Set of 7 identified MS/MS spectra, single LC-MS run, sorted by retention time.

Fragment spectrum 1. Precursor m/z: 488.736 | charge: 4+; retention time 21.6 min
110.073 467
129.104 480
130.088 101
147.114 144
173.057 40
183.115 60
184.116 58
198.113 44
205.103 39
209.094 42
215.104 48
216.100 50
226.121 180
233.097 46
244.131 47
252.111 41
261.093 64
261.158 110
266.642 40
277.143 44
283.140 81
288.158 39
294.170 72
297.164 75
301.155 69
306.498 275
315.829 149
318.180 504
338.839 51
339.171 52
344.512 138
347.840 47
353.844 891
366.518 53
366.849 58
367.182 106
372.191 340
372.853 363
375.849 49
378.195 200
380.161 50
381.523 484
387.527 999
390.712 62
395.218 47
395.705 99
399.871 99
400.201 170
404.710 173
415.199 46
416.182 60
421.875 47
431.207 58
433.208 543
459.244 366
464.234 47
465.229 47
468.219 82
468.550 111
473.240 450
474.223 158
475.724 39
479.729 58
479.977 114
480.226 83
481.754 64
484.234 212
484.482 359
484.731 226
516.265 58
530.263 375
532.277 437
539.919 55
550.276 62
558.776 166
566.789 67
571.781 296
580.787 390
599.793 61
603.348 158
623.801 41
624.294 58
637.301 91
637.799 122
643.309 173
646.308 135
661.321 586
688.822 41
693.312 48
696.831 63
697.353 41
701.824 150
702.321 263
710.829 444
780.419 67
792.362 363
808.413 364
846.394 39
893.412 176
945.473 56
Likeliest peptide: HRTPTSQHNTMEVDGNK
Confidence: 0.99
Theoretical neutral mass: 1950.8966 Da
From protein: Transcription factor SOX-5 (SOX5, P35711)
Observed mass: 1950.915 Da
Annotation: 110.07 is immonium H, 129.10 is y1-H2O, 130.09 is y1-NH3, 147.11 is y1, 173.06 is int. DG, 198.11 is b3 2+, 205.10 is int. TM-CO, 215.10 is int. VD, 216.10 is int. SQ, 233.10 is int. TM, 244.13 is y2-NH3, 252.11 is int. HN, 261.09 is int. ME, 261.16 is y2, 266.64 is y5 2+, 277.14 is b2-NH3, 288.16 is b5-H2O 2+, 294.17 is b2, 297.16 is b5 2+, 301.16 is y3-NH3, 315.83 is b8 3+, 318.18 is y3, 353.84 is b9 3+, 378.20 is b3-NH3, 387.53 is b10 3+, 395.22 is b3, 395.71 is b7-H2O 2+, 404.71 is b7 2+, 415.20 is y4-H2O, 416.18 is y4-NH3, 431.21 is b11 3+, 433.21 is y4, 464.23 is b8-H2O 2+, 473.24 is b8 2+, 474.22 is b12 3+, 484.23 is precursor-H2O 4+, 484.48 is precursor-NH3 4+, 484.73 is precursor-NH3 4+ 13C, 530.26 is b9 2+, 532.28 is y5, 571.78 is b10-H2O 2+, 580.79 is b10 2+, 637.30 is b11-H2O 2+, 637.80 is b11-NH3 2+, 643.31 is y6-H2O, 646.31 is b11 2+, 661.32 is y6, 701.82 is b12-H2O 2+, 702.32 is b12-NH3 2+, 710.83 is b12 2+, 780.42 is a7, 792.36 is y7, 808.41 is b7, 846.39 is b15 2+, 893.41 is y8, 945.47 is b8

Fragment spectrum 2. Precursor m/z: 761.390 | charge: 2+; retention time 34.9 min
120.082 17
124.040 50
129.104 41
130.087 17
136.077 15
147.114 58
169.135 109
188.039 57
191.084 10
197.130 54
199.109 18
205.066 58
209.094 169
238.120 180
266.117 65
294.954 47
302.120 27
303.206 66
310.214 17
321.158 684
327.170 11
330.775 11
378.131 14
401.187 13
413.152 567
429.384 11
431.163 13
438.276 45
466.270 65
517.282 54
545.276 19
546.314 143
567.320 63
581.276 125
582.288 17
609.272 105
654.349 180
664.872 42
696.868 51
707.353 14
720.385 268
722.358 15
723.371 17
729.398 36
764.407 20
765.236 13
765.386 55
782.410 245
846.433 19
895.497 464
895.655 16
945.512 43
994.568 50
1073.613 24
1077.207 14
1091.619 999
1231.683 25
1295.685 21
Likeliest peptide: EPGM(ox)PVIQSTYGVK
Confidence: 0.99
Theoretical neutral mass: 1520.7545 Da
From protein: Transcription factor SOX-5 (SOX5, P35711)
Observed mass: 1520.765 Da
Annotation: 129.10 is y1-H2O, 130.09 is y1-NH3, 136.08 is immonium Y, 147.11 is y1, 169.14 is int. PV-CO, 197.13 is int. PV, 199.11 is a2, 205.07 is int. GM(ox), 209.09 is b2-H2O, 266.12 is b3-H2O, 302.12 is int. PGM(ox), 303.21 is y3, 310.21 is int. PVI, 401.19 is int. GM(ox)PV, 413.15 is b4-H2O, 431.16 is b4, 438.28 is int. PVIQ, 466.27 is y4, 546.31 is y10 2+, 567.32 is y5, 609.27 is b6-H2O, 654.35 is y6, 664.87 is y13-CH4SO 2+, 696.87 is y13 2+, 722.36 is b7-H2O, 764.41 is y7-H2O, 765.39 is y7-NH3, 782.41 is y7, 895.50 is y8, 994.57 is y9, 1073.61 is y10-H2O, 1091.62 is y10, 1231.68 is y12-CH4SO, 1295.69 is y12

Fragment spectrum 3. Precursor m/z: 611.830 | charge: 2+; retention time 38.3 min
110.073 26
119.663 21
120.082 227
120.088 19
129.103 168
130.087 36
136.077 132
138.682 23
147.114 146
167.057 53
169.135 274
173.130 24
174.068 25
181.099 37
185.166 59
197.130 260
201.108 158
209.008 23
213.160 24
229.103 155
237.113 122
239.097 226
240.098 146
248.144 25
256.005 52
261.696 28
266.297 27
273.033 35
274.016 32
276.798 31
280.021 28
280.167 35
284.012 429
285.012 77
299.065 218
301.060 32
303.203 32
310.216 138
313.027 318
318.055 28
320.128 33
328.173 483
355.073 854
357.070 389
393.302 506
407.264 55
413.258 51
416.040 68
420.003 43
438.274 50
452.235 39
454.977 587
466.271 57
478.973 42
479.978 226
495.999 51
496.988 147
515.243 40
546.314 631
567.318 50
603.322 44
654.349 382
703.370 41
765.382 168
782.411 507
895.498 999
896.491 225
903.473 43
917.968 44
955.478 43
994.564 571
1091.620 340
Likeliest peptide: MPVIQSTYGVK
Confidence: 0.90
Theoretical neutral mass: 1221.6427 Da
From protein: Transcription factor SOX-5 (SOX5, P35711)
Observed mass: 1221.645 Da
Annotation: 129.10 is y1-H2O, 130.09 is y1-NH3, 136.08 is immonium Y, 147.11 is y1, 169.14 is int. PV-CO, 185.17 is int. VI-CO, 197.13 is int. PV, 201.11 is a2, 213.16 is int. VI, 229.10 is b2, 303.20 is y3, 310.22 is int. PVI, 328.17 is b3, 438.27 is int. PVIQ, 466.27 is y4, 546.31 is y10 2+, 567.32 is y5, 603.32 is precursor-NH3 2+, 654.35 is y6, 765.38 is y7-NH3, 782.41 is y7, 895.50 is y8, 994.56 is y9, 1091.62 is y10

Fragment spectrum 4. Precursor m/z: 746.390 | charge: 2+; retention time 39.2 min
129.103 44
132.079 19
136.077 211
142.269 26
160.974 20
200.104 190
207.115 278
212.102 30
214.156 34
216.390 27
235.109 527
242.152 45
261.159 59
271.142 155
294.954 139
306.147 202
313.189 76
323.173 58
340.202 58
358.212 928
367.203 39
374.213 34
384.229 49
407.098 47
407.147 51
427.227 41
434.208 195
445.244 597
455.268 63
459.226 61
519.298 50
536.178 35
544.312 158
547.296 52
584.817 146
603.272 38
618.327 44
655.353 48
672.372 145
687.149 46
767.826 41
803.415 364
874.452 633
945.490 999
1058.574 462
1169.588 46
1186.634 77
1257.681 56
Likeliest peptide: YAAQLAAMQVSPGGK
Confidence: 0.99
Theoretical neutral mass: 1490.7551 Da
From protein: Transcription factor SOX-5 (SOX5, P35711)
Observed mass: 1490.765 Da
Annotation: 129.10 is y1-H2O, 136.08 is immonium Y, 200.10 is int. AQ, 207.12 is a2, 214.16 is int. QL-CO, 235.11 is b2, 242.15 is int. QL, 261.16 is y3, 271.14 is int. AAQ, 306.15 is b3, 313.19 is int. AQL, 340.20 is y4-H2O, 358.21 is y4, 384.23 is int. AAQL, 434.21 is b4, 445.24 is y5, 519.30 is a5, 544.31 is y6, 547.30 is b5, 584.82 is y12-H2O 2+, 618.33 is b6, 655.35 is y7-NH3, 672.37 is y7, 803.42 is y8, 874.45 is y9, 945.49 is y10, 1058.57 is y11, 1186.63 is y12, 1257.68 is y13

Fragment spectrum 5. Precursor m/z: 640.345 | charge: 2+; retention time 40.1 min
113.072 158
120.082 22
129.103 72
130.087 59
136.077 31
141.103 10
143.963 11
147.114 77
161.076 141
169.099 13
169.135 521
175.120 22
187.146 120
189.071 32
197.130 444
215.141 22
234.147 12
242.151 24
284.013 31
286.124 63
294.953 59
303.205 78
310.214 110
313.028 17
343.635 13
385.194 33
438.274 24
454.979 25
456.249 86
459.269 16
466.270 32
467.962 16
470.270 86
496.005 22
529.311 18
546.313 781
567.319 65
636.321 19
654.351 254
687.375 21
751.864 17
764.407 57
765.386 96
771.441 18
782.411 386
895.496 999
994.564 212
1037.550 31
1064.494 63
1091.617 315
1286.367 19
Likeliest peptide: GMPVIQSTYGVK
Confidence: 0.99
Theoretical neutral mass: 1278.6642 Da
From protein: Transcription factor SOX-5 (SOX5, P35711)
Observed mass: 1278.675 Da
Annotation: 129.10 is y1-H2O, 130.09 is y1-NH3, 136.08 is immonium Y, 147.11 is y1, 161.08 is a2, 169.14 is int. PV-CO, 189.07 is b2, 197.13 is int. PV, 242.15 is int. IQ, 286.12 is b3, 303.21 is y3, 310.21 is int. PVI, 385.19 is b4, 438.27 is int. PVIQ, 466.27 is y4, 546.31 is y10 2+, 567.32 is y5, 654.35 is y6, 764.41 is y7-H2O, 765.39 is y7-NH3, 782.41 is y7, 895.50 is y8, 994.56 is y9, 1091.62 is y10

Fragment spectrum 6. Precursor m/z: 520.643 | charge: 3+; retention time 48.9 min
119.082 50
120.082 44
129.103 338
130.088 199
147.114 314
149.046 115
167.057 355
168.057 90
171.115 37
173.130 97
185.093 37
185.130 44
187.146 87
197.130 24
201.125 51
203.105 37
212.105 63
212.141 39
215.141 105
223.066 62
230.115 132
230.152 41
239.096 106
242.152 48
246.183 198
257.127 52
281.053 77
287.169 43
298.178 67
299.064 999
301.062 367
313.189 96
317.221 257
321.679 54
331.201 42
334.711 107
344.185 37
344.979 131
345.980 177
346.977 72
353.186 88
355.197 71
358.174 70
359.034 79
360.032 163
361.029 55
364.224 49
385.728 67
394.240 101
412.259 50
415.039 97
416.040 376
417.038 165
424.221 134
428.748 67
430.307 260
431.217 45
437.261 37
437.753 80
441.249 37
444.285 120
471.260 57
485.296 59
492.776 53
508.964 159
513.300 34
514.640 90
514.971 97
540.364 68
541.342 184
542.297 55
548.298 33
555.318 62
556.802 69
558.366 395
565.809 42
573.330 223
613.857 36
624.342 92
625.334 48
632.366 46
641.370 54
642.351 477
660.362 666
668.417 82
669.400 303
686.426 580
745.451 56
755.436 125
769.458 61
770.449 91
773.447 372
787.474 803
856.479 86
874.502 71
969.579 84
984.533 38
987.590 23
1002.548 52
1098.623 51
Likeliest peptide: KTTLESLTQQLAVK
Confidence: 0.99
Theoretical neutral mass: 1558.8930 Da
From protein: Transcription factor SOX-5 (SOX5, P35711)
Observed mass: 1558.907 Da
Annotation: 129.10 is y1-H2O, 130.09 is y1-NH3, 147.11 is y1, 171.12 is int. AV, 173.13 is int. SL-CO, 185.09 is int. TT-H2O, 185.13 is int. LA, 187.15 is int. TL-CO, 197.13 is int. TL-H2O, 201.13 is int. SL, 203.11 is int. TT, 212.11 is int. TQ-H2O, 212.14 is b2-H2O, 215.14 is int. TL, 230.12 is int. TQ, 230.15 is b2, 242.15 is int. QL, 246.18 is y2, 257.13 is int. QQ, 287.17 is b5 2+, 313.19 is b3-H2O, 317.22 is y3, 321.68 is b6-H2O 2+, 331.20 is b3, 344.19 is int. TLE, 358.17 is int. TQQ, 385.73 is y7-NH3 2+, 394.24 is y7 2+, 412.26 is int. QLAV, 428.75 is b8-H2O 2+, 430.31 is y4, 431.22 is int. TLES, 437.75 is b8 2+, 441.25 is int. QQLA, 444.29 is b4, 471.26 is int. LTQQ, 485.30 is y9-H2O 2+, 492.78 is b9-H2O 2+, 514.64 is precursor-H2O 3+, 514.97 is precursor-NH3 3+, 541.34 is y5-NH3, 555.32 is b5-H2O, 556.80 is b10-H2O 2+, 558.37 is y5, 565.81 is b10 2+, 573.33 is b5, 632.37 is a6, 642.35 is b6-H2O, 660.36 is b6, 669.40 is y6-NH3, 686.43 is y6, 745.45 is a7, 755.44 is b7-H2O, 769.46 is y7-H2O, 770.45 is y7-NH3, 773.45 is b7, 787.47 is y7, 856.48 is b8-H2O, 874.50 is b8, 969.58 is y9-H2O, 987.59 is y9, 1002.55 is b9, 1098.62 is y10-H2O

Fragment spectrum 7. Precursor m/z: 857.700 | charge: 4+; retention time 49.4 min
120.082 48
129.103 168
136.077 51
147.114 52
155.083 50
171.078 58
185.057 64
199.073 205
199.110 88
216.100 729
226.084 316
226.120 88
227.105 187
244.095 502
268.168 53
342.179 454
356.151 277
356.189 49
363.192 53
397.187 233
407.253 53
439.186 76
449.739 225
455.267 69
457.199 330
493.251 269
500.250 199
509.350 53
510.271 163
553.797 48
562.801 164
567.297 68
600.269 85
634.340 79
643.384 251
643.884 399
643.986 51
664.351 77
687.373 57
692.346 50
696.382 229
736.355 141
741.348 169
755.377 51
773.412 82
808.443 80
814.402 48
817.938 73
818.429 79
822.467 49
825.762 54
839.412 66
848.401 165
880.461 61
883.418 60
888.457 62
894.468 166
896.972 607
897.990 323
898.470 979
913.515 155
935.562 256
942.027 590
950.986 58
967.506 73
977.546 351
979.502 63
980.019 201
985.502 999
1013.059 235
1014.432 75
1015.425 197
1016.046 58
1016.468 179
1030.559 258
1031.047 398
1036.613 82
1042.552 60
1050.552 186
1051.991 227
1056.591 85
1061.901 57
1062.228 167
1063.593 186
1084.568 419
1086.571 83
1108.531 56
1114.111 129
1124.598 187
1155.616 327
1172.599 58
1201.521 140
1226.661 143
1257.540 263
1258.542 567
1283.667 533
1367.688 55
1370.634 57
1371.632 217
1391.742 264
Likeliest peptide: AQLAAM(ox)QVSPGGKLPGIPQGNLGAAVSPTSIHTDK
Confidence: 0.90
Theoretical neutral mass: 3426.7929 Da
From protein: Transcription factor SOX-5 (SOX5, P35711)
Observed mass: 3426.771 Da
Annotation: 129.10 is y1-H2O, 147.11 is y1, 268.17 is int. LPG, 342.18 is y6-NH3 2+, 363.19 is y3, 397.19 is int. PQGN, 449.74 is y8 2+, 455.27 is b5, 493.25 is y9 2+, 500.25 is y4, 510.27 is int. PQGNL, 567.30 is int. PQGNLG, 687.37 is y21 3+, 880.46 is y8-H2O, 888.46 is y18-NH3 2+, 896.97 is y18 2+, 898.47 is y8, 950.99 is b20-NH3 2+, 967.51 is y9-H2O, 985.50 is y9, 1030.56 is y21 2+, 1084.57 is y10, 1155.62 is y11, 1226.66 is y12, 1283.67 is y13

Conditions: The sample was prepared from Homo sapiens. The spectra were recorded with HCD fragmentation.